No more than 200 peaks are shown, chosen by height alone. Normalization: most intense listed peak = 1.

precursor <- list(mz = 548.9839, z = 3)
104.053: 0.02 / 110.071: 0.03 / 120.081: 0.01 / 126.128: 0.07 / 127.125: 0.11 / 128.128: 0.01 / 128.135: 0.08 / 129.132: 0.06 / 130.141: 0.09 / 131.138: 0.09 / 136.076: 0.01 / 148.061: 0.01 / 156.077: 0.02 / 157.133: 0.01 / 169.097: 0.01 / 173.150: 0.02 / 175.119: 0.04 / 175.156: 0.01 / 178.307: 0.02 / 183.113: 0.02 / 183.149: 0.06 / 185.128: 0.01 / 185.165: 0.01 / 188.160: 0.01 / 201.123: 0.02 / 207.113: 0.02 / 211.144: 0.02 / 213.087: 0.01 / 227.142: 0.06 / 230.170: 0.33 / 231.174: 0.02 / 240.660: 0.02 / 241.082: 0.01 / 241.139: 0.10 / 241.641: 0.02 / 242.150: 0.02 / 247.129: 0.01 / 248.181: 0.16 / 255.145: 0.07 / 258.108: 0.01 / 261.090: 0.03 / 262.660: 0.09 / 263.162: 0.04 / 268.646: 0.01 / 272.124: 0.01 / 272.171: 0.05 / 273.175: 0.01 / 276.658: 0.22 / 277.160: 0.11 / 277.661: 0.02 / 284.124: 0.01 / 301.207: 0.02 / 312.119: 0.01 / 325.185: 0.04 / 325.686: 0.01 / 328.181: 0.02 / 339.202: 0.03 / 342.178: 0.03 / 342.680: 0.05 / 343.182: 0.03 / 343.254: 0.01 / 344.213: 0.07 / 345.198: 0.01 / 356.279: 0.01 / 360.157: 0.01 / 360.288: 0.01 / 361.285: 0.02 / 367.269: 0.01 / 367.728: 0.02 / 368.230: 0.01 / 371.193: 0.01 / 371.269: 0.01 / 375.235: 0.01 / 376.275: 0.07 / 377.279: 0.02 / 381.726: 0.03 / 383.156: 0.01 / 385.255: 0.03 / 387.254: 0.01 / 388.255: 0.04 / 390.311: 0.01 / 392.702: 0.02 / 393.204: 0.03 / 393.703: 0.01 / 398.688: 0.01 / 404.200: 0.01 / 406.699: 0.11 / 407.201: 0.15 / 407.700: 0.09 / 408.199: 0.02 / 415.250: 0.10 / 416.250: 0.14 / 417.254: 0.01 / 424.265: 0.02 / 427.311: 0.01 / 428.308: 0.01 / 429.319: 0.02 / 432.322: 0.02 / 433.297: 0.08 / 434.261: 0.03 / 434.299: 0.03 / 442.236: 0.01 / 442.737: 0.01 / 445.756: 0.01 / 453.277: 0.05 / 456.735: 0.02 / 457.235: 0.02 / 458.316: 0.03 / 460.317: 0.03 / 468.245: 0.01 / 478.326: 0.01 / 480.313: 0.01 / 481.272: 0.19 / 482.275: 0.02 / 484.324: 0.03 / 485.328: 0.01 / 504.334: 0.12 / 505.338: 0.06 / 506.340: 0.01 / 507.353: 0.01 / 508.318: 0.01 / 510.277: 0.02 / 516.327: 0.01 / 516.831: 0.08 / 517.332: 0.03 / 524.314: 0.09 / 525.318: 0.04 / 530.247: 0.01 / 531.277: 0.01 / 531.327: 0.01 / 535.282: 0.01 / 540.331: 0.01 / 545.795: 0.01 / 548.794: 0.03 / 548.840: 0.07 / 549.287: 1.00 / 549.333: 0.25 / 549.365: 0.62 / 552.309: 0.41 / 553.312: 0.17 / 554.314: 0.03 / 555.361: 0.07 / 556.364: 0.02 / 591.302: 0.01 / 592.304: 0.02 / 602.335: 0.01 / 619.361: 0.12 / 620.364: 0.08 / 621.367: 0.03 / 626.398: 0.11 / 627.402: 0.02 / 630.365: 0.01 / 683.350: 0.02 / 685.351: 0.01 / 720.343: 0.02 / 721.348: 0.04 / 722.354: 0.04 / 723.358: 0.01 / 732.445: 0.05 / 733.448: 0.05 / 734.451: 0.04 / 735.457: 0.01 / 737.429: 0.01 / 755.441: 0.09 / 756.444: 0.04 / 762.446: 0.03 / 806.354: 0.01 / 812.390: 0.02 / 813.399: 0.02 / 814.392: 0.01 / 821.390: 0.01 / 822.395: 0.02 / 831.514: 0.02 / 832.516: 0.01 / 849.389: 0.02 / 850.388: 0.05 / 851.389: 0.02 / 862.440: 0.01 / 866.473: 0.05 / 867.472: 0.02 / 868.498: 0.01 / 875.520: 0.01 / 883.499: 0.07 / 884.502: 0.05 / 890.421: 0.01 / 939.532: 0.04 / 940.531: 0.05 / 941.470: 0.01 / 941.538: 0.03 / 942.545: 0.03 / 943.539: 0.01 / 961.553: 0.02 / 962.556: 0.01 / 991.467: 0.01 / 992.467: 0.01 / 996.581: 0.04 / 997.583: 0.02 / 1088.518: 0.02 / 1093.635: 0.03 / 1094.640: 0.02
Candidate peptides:
1. (tmt)-NHAPLQEAAVIPR: almost certain, 99%
Modifications: a TMT 6/10/11-plex tag on the N-terminus | Chemical formula: C70[13C]4H122N21[15N]O20 | Monoisotopic mass: 1643.9310 Da | Precursor mass error: -0.7 ppm | Share of listed intensity explained: 39% | Backbone bonds with an ion: 12 of 12 | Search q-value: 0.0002 | Measured neutral mass: 1643.930 Da | Specificity: one end was not made by the enzyme
Labelled peaks:
| m/z | ion |
|---|---|
| 110.071 | imm H |
| 126.128 | tag reporter |
| 127.125 | tag reporter |
| 128.128 | tag reporter |
| 128.135 | tag reporter |
| 129.132 | tag reporter |
| 130.141 | tag reporter |
| 131.138 | tag reporter |
| 175.119 | y1 |
| 230.170 | intact tag |
| 231.174 | intact tag isotope |
| 241.139 | b2^2+ |
| 241.641 | b2^2+ isotope |
| 242.150 | int(AAV) |
| 255.145 | y2-NH3 |
| 272.124 | int(EAA) |
| 272.171 | y2 |
| 273.175 | y2 isotope |
| 276.658 | b3^2+ |
| 277.160 | b3^2+ isotope |
| 277.661 | b3^2+ 2nd isotope |
| 325.185 | b4^2+ |
| 325.686 | b4^2+ isotope |
| 339.202 | int(PLQ) |
| 344.213 | b1 |
| 371.193 | int(LQE) |
| 381.726 | b5^2+ |
| 385.255 | y3 |
| 445.756 | b6^2+ |
| 453.277 | a2 |
| 468.245 | int(PLQE) |
| 481.272 | b2 |
| 482.275 | b2 isotope |
| 484.324 | y4 |
| 485.328 | y4 isotope |
| 510.277 | b7^2+ |
| 524.314 | a3 |
| 525.318 | a3 isotope |
| 535.282 | b3-NH3 |
| 545.795 | b8^2+ |
| 552.309 | b3 |
| 553.312 | b3 isotope |
| 554.314 | b3 2nd isotope |
| 555.361 | y5 |
| 556.364 | y5 isotope |
| 626.398 | y6 |
| 627.402 | y6 isotope |
| 734.451 | a5 |
| 735.457 | a5 isotope |
| 737.429 | y7-H2O |
| 755.441 | y7 |
| 756.444 | y7 isotope |
| 762.446 | b5 |
| 866.473 | y8-NH3 |
| 867.472 | y8-NH3 isotope |
| 883.499 | y8 |
| 884.502 | y8 isotope |
| 996.581 | y9 |
| 997.583 | y9 isotope |
| 1093.635 | y10 |
| 1094.640 | y10 isotope |

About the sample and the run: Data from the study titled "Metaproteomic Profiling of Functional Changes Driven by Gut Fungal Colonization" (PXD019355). Source organism: Mus musculus. Sample details: material: jejunal tissue. Digest: trypsin. Spectra from Orbitrap Fusion Lumos, fragmentation method HCD.